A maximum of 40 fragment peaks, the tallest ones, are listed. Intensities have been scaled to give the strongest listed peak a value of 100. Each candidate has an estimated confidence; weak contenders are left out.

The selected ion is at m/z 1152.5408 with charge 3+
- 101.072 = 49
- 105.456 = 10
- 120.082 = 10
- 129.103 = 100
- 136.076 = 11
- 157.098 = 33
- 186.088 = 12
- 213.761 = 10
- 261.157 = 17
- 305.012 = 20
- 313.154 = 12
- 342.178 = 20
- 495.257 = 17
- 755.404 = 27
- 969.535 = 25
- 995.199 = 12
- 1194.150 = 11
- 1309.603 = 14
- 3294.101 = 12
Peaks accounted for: 129.103 a2 | 101.072 imm. Q | 157.098 b2 | 755.404 y6 | 969.535 y8 | 342.178 b4 | 261.157 y2 | 495.257 y4 | 313.154 y5-NH3^2 | 186.088 internal QG | 120.082 imm. F
Top candidate: GVQGM[Oxidation]GTNEDDFVEHLISTSTHDTILFFSNK
Assignment confidence: uncertain
Close rivals: none found

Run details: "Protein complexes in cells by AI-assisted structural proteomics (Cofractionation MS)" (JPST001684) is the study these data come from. The analysed material came from Bacillus subtilis subsp. subtilis str. 168. Recorded for this sample: strain: 168. The peptides result from digestion with trypsin. What were the spectra measured on? Q Exactive.